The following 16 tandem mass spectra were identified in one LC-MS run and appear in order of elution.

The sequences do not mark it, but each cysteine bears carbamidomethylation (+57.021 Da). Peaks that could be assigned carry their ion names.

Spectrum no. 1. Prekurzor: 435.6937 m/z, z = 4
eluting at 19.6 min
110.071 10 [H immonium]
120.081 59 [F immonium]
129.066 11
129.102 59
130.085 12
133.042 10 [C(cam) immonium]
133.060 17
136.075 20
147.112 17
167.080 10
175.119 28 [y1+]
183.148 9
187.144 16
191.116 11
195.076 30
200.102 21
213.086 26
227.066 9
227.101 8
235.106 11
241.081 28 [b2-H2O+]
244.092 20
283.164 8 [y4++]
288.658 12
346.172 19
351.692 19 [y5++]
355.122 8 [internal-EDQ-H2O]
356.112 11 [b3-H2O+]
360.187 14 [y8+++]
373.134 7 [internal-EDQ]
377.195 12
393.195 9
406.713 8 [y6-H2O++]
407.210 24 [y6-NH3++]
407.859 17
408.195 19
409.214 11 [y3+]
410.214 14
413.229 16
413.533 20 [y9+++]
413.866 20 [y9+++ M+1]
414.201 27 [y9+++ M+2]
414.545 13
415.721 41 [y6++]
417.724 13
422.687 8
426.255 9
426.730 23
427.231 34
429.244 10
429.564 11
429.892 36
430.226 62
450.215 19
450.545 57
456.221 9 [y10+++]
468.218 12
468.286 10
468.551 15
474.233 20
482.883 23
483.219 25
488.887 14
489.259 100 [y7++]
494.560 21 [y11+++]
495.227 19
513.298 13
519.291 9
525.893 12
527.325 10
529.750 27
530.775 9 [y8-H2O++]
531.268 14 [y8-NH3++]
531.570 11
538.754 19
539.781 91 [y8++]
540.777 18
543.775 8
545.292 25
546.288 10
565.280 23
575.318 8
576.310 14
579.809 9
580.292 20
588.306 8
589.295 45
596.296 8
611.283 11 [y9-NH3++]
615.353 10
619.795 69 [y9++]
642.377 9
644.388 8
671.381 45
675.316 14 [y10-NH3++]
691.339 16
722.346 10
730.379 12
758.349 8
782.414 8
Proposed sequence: EEDQCTFQHRSFR
Reliability: firm, 99%
Also possible: none found
Explained intensity: 35% | Precursor neutral mass: 1738.746 Da

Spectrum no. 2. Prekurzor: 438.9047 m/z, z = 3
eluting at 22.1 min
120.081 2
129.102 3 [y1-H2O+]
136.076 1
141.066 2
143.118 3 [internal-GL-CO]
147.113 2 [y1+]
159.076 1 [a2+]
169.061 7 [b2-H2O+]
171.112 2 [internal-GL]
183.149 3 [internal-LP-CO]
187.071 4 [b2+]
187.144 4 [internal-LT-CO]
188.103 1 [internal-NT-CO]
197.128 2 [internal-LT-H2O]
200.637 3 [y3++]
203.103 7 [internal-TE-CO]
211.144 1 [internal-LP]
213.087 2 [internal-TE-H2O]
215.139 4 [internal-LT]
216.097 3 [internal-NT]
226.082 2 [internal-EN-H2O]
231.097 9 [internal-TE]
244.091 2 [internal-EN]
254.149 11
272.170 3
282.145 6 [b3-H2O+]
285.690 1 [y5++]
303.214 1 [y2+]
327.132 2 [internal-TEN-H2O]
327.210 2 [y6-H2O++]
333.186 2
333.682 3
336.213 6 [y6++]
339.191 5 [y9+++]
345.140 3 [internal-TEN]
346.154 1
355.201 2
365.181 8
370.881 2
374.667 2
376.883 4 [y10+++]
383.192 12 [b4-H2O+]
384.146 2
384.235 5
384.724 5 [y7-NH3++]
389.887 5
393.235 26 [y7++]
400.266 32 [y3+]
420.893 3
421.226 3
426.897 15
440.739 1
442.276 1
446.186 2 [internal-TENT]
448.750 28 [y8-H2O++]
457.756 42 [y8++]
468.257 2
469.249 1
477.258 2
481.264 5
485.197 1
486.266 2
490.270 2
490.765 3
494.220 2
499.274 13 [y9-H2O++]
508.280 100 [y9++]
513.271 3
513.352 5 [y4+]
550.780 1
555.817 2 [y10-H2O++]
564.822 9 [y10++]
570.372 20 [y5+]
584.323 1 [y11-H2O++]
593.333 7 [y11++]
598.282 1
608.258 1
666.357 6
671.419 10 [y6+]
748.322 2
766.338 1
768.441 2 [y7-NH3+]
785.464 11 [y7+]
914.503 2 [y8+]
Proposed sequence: EGLTENTGLPRK
Reliability: firm, 99%
Also possible: none found
Explained intensity: 79% | Precursor neutral mass: 1313.692 Da

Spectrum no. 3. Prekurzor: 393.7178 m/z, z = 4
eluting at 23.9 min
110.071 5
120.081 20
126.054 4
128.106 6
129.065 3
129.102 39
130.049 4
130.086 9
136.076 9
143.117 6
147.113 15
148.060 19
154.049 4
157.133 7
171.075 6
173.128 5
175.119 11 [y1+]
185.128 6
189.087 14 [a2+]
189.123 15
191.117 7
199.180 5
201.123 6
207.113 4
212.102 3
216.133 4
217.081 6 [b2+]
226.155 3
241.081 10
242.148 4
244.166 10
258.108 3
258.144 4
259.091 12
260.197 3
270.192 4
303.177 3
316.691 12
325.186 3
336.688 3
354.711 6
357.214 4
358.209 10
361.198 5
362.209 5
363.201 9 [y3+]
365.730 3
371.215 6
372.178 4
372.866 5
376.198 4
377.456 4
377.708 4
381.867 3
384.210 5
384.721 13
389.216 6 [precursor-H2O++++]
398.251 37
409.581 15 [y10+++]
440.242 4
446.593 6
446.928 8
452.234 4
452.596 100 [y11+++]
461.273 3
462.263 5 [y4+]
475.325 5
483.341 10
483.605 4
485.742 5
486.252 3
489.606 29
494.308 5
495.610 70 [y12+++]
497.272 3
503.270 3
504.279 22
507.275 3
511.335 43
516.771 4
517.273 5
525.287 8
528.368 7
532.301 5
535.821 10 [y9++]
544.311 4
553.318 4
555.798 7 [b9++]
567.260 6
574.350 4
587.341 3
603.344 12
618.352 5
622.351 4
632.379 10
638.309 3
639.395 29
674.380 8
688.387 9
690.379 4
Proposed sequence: SEERPERLLVSTR
Reliability: good, 90%
Also possible: none found
Explained intensity: 27% | Precursor neutral mass: 1570.842 Da

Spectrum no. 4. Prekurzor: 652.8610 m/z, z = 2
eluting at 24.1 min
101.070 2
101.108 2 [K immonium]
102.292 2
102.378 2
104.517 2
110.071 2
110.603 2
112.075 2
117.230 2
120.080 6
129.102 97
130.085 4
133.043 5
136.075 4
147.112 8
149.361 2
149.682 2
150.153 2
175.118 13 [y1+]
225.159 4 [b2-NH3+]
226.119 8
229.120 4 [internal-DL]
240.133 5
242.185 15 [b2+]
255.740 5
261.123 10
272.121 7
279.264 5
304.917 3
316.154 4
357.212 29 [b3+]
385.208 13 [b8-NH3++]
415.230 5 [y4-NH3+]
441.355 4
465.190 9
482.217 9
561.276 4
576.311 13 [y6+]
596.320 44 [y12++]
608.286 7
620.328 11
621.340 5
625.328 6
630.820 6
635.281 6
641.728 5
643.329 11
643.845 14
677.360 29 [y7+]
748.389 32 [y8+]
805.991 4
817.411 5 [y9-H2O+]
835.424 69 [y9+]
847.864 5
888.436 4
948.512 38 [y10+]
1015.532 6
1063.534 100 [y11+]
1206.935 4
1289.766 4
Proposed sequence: IKDLSATGSLSGR
Reliability: firm, 99%
Also possible: none found
Explained intensity: 57% | Precursor neutral mass: 1303.707 Da

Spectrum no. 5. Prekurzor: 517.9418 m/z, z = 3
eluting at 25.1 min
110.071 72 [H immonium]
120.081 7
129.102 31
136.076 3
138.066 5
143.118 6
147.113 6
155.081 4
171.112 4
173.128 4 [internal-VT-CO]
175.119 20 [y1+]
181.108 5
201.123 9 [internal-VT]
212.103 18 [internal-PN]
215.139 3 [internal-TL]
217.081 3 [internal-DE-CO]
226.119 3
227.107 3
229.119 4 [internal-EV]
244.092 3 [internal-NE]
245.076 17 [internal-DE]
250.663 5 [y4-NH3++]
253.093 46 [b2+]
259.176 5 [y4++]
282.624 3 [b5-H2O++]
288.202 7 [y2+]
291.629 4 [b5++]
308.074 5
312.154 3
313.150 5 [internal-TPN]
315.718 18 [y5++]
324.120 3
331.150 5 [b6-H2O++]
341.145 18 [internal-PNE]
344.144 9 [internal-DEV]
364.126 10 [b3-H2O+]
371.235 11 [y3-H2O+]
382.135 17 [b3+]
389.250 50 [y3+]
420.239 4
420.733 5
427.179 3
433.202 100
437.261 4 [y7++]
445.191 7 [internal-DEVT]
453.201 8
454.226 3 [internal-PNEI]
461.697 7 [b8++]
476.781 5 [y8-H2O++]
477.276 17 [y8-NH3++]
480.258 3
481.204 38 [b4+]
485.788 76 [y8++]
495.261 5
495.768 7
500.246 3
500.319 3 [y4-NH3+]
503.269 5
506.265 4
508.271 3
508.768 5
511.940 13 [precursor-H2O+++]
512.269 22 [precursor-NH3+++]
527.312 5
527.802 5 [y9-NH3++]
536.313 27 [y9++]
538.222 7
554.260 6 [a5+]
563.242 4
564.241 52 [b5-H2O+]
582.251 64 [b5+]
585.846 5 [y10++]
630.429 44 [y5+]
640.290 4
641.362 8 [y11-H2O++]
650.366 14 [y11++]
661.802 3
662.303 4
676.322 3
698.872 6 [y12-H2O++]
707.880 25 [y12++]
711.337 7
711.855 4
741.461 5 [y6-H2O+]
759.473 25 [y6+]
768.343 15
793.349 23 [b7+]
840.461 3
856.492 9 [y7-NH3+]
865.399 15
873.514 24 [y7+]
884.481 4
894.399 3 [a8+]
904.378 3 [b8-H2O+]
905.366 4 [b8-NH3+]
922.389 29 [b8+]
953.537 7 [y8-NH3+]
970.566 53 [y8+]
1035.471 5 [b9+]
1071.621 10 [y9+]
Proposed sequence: HDEVTPNEIKTLR
Reliability: firm, 99%
Also possible: none found
Explained intensity: 76% | Precursor neutral mass: 1550.804 Da

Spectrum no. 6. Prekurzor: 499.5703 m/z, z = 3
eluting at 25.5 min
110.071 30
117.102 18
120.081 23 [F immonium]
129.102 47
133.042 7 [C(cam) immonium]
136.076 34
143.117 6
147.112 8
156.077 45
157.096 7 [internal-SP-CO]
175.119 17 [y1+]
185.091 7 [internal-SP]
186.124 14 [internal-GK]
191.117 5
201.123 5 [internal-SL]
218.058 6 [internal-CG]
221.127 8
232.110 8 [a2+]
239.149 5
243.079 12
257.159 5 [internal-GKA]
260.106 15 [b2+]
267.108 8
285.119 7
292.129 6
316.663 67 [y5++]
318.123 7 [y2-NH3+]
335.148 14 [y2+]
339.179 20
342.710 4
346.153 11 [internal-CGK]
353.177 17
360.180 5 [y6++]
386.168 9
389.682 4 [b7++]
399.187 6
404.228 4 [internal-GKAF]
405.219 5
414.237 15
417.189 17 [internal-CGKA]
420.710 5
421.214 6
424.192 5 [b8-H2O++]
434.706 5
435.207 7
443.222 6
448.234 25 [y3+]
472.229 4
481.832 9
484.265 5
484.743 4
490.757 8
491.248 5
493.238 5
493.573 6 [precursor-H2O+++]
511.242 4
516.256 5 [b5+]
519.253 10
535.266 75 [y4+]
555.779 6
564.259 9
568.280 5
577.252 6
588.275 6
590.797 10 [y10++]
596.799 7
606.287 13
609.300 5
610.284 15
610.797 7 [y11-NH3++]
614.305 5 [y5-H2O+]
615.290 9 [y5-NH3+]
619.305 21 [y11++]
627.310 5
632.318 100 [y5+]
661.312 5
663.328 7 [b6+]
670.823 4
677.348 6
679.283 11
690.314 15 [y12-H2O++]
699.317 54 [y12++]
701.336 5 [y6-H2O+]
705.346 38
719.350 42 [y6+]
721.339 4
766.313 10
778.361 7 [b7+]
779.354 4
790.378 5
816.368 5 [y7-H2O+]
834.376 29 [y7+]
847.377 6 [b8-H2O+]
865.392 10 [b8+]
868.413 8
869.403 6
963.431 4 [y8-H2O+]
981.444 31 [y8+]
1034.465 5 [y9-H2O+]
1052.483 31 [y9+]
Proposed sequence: VCGKAFDSPSLCR
Reliability: firm, 99%
Also possible: none found
Explained intensity: 57% | Precursor neutral mass: 1495.689 Da

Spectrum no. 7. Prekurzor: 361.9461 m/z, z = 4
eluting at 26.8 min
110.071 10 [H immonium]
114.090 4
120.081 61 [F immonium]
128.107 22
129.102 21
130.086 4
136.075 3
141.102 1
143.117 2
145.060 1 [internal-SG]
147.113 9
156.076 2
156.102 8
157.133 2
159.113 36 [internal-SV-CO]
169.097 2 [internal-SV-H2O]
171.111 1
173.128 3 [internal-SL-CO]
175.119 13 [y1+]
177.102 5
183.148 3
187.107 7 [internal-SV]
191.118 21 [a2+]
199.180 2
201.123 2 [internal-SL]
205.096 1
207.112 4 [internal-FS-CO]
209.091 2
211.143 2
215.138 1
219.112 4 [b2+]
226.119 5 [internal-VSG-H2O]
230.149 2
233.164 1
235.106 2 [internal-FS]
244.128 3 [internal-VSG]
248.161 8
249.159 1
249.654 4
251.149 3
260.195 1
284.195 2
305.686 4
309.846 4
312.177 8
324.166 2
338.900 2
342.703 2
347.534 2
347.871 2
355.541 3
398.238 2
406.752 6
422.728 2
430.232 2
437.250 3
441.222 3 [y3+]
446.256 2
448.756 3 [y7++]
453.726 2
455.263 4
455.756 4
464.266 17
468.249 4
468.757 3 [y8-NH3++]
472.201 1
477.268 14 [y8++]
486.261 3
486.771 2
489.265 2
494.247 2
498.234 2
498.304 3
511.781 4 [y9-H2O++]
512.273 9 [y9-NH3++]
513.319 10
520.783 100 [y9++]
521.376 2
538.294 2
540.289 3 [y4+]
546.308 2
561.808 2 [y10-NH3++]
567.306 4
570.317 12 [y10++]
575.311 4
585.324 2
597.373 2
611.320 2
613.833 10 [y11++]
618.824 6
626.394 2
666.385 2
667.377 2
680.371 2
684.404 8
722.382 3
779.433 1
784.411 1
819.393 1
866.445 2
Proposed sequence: AFSVSGSLRVHER
Reliability: firm, 99%
Also possible: none found
Explained intensity: 55% | Precursor neutral mass: 1443.755 Da

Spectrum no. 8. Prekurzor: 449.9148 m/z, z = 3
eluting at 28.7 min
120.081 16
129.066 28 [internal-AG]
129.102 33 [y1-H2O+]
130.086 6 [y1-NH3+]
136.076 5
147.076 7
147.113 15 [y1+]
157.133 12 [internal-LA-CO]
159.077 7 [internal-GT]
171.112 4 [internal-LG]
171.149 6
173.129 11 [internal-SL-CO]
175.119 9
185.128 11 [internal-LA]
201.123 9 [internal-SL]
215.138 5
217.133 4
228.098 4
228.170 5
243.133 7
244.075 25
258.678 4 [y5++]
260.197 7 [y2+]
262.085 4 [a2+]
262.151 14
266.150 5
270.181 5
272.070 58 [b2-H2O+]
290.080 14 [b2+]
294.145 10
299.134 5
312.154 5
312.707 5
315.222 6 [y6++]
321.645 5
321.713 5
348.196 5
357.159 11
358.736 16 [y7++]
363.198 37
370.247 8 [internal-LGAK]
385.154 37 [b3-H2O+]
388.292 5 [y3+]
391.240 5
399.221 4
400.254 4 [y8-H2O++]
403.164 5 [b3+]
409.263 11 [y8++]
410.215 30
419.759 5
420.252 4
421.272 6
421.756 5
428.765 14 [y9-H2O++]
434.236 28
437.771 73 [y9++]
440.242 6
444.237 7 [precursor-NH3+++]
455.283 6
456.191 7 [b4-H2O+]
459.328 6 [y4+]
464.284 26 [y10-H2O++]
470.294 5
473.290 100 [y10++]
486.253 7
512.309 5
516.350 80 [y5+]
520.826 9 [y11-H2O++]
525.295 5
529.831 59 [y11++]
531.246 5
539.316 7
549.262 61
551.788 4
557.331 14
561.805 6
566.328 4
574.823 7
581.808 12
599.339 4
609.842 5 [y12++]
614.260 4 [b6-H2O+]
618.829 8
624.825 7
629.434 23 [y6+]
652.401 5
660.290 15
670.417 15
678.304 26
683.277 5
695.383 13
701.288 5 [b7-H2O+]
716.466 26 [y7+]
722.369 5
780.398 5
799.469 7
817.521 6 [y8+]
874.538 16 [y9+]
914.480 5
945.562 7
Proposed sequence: ECLAGTSLGAKLK
Reliability: firm, 99%
Also possible: none found
Explained intensity: 58% | Precursor neutral mass: 1346.723 Da

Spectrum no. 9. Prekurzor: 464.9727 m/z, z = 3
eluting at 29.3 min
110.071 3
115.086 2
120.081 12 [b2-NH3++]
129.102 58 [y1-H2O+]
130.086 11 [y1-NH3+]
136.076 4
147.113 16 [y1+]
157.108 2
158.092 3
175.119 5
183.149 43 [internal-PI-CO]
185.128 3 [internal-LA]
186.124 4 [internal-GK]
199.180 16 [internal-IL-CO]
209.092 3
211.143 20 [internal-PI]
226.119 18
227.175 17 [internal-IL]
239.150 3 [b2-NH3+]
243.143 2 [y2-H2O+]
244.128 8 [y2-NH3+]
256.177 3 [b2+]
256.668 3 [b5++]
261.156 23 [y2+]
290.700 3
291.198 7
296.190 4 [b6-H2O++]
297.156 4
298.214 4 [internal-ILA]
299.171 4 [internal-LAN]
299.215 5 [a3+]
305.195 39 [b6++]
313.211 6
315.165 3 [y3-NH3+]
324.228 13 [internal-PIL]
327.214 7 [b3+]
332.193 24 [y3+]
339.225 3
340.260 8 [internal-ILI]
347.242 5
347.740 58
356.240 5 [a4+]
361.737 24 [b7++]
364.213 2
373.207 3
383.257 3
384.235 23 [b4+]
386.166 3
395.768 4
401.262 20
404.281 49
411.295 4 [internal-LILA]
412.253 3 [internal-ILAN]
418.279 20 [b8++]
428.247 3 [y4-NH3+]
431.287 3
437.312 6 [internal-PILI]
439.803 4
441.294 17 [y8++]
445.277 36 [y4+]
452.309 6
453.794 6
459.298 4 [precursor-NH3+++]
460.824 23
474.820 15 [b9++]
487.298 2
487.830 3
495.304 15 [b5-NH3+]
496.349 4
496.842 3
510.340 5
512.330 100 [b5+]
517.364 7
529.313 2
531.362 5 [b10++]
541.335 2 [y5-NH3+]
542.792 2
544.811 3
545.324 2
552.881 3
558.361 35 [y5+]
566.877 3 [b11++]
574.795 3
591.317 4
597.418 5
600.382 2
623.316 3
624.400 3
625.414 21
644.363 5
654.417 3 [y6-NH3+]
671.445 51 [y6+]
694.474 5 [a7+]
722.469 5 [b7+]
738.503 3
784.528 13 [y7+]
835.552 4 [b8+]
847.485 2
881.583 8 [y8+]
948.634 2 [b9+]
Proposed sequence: RVAGKPILILANK
Reliability: firm, 99%
Also possible: none found
Explained intensity: 69% | Precursor neutral mass: 1391.896 Da

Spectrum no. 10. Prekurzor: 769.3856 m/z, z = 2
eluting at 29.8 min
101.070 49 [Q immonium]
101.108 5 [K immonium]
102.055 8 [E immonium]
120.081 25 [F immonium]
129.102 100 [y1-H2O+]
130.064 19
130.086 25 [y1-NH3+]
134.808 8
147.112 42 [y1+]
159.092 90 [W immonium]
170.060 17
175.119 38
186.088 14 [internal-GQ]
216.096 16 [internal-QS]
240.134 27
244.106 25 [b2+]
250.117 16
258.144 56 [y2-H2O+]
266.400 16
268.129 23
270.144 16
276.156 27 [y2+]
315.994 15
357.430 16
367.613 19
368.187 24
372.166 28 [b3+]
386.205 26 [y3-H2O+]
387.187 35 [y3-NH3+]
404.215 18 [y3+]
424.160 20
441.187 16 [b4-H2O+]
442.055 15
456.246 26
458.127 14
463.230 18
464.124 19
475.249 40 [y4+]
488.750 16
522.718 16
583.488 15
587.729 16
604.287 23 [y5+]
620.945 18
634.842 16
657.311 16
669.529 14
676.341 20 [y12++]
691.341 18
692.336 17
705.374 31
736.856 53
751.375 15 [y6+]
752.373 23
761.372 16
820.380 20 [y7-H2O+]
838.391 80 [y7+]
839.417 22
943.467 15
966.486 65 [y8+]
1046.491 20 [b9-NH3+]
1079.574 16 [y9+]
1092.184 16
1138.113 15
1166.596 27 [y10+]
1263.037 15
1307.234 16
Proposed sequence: WGQSIKSFEAQEK
Reliability: firm, 99%
Also possible: none found
Explained intensity: 55% | Precursor neutral mass: 1536.757 Da

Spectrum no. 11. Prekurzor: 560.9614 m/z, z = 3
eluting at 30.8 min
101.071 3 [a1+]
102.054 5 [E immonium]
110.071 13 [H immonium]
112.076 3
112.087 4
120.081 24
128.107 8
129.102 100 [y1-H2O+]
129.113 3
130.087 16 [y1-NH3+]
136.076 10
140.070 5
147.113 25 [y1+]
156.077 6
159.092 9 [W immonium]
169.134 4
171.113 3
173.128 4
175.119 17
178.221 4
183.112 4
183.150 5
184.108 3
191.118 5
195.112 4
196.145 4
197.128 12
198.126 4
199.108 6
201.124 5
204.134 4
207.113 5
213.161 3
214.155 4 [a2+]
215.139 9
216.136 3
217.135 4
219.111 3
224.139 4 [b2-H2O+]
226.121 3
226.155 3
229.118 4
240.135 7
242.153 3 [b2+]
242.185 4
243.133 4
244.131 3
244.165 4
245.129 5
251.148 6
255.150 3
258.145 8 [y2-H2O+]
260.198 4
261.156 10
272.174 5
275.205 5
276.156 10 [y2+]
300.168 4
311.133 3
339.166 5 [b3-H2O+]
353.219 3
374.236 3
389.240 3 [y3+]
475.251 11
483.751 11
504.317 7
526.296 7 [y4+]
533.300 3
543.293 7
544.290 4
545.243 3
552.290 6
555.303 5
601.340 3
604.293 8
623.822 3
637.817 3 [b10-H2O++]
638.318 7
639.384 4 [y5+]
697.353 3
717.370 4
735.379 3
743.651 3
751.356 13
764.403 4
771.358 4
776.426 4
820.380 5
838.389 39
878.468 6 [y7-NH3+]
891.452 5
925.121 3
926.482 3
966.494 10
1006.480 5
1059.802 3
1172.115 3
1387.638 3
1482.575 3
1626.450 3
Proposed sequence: QLDWKDQQLHIEK
Reliability: firm, 99%
Also possible: none found
Explained intensity: 33% | Precursor neutral mass: 1679.862 Da

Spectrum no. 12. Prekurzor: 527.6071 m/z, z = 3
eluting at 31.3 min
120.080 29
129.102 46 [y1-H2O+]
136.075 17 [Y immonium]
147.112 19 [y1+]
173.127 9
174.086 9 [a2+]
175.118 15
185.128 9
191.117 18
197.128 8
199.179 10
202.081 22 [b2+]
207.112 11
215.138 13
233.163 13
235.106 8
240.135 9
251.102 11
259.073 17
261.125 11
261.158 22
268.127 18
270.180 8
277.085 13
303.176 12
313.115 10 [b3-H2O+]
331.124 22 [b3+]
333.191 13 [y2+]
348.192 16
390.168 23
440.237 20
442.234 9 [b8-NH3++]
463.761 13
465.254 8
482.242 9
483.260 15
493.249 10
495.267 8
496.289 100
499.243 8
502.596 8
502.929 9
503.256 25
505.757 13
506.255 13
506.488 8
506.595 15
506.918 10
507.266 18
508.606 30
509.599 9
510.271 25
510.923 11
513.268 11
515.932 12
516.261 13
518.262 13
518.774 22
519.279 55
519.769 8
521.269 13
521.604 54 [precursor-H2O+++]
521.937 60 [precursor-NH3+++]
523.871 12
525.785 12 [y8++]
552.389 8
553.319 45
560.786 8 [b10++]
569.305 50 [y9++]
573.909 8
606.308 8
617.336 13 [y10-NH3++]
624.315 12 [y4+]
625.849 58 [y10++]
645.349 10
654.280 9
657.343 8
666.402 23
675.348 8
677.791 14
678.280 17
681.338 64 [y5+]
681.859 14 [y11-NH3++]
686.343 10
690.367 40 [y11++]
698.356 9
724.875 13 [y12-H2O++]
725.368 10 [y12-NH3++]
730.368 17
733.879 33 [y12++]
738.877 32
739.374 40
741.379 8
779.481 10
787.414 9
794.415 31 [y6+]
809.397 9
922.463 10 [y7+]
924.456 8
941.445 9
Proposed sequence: NSEISKQLGYQWK
Reliability: firm, 99%
Also possible: none found
Explained intensity: 36% | Precursor neutral mass: 1579.799 Da

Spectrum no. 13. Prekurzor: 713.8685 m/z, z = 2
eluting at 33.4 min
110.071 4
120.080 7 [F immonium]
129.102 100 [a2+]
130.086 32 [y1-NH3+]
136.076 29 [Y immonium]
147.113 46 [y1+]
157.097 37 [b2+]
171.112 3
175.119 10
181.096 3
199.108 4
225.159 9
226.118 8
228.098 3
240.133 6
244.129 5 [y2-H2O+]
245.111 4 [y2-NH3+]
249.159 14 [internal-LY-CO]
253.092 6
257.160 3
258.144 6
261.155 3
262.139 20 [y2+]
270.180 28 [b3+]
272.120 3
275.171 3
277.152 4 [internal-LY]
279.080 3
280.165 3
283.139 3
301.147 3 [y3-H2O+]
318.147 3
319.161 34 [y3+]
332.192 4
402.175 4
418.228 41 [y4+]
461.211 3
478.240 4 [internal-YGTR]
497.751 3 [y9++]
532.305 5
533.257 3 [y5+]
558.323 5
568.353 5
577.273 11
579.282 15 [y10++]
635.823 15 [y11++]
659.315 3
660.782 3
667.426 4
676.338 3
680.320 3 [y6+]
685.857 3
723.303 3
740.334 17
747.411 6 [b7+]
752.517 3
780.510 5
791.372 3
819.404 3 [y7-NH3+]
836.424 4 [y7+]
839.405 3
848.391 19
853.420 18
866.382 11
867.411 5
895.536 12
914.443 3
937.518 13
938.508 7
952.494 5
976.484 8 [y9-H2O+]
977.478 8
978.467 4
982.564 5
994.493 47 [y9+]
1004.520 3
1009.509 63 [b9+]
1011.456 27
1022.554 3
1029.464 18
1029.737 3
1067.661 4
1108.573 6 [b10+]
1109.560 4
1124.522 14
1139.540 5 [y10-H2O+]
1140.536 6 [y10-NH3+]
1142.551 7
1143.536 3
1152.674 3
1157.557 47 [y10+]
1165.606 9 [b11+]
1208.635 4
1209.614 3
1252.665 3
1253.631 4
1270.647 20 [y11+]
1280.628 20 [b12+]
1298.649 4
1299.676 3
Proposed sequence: GVLYGTRFDVGDK
Reliability: firm, 99%
Also possible: none found
Explained intensity: 64% | Precursor neutral mass: 1425.722 Da

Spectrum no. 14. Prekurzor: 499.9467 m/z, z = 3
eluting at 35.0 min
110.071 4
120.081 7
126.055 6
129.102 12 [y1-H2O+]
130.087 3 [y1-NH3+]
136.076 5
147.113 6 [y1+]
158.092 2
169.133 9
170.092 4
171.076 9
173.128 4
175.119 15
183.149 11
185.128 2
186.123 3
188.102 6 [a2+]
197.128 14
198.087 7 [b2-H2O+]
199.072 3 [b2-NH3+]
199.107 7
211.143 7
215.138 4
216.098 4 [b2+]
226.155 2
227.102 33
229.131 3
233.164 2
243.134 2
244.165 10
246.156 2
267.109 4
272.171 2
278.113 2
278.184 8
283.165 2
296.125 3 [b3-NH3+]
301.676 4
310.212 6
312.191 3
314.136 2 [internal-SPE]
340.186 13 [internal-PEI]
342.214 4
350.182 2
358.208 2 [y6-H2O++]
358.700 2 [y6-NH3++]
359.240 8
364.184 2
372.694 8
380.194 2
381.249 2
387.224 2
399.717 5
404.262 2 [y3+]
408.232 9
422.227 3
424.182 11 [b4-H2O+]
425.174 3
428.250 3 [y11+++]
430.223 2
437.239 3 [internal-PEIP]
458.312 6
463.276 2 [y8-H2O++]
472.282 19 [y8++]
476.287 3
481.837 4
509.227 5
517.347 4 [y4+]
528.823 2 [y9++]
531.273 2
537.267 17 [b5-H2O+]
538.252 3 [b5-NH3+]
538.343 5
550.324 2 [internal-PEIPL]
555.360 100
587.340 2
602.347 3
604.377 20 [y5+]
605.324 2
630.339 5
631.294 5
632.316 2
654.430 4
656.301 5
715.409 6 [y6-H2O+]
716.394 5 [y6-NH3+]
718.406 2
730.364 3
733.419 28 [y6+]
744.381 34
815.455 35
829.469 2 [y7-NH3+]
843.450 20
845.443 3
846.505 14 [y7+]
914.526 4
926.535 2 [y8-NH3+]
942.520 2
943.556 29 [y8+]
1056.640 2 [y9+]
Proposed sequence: QSPEIPLESLRTK
Reliability: firm, 99%
Also possible: none found
Explained intensity: 32% | Precursor neutral mass: 1496.818 Da

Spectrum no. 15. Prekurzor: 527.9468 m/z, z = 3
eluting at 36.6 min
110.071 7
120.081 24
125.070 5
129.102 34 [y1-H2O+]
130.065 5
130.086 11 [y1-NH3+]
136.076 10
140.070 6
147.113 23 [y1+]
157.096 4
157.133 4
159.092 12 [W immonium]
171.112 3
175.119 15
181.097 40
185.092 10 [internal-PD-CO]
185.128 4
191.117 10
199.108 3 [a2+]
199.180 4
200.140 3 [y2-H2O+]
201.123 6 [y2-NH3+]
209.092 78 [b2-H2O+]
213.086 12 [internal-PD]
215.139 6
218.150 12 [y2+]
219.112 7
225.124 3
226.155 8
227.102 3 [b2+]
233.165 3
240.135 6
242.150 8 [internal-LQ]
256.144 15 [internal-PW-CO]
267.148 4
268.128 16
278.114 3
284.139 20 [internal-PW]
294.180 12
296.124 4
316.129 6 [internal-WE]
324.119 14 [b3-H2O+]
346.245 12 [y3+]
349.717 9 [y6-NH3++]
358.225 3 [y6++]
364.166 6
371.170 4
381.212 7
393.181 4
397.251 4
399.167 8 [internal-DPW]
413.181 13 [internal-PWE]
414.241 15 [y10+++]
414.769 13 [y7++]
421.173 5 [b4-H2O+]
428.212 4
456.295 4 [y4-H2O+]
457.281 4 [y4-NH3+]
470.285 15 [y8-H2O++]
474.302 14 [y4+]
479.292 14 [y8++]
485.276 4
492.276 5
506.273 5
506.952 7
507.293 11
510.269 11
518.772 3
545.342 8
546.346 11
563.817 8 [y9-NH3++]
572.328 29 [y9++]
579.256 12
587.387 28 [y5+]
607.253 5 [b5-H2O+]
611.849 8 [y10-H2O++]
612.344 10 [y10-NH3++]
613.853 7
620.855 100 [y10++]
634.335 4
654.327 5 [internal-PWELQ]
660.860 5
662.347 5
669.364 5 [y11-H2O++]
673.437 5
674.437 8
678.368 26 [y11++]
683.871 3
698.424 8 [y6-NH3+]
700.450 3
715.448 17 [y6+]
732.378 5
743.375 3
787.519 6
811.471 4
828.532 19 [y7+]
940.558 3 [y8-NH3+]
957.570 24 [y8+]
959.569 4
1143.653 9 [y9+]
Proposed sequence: EPDPWELQLQKAK
Reliability: firm, 99%
Also possible: none found
Explained intensity: 64% | Precursor neutral mass: 1580.819 Da

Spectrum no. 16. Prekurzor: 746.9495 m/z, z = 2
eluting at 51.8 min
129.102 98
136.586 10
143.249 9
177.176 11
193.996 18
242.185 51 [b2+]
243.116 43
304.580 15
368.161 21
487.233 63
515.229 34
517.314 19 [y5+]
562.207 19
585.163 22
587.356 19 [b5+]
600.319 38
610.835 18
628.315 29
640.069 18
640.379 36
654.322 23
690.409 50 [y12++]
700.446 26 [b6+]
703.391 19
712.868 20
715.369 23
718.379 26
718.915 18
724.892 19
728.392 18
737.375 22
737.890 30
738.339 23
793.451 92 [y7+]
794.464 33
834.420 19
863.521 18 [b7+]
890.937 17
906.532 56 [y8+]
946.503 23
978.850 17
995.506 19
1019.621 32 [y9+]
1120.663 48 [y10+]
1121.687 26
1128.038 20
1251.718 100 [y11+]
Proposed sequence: IKMTLLYLTGLAR
Reliability: firm, 99%
Also possible: none found
Explained intensity: 36% | Precursor neutral mass: 1491.884 Da

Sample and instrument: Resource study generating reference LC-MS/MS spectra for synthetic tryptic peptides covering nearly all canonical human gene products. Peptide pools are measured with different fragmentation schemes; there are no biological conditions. Frag. method: HCD. The sample consists of synthetic peptides.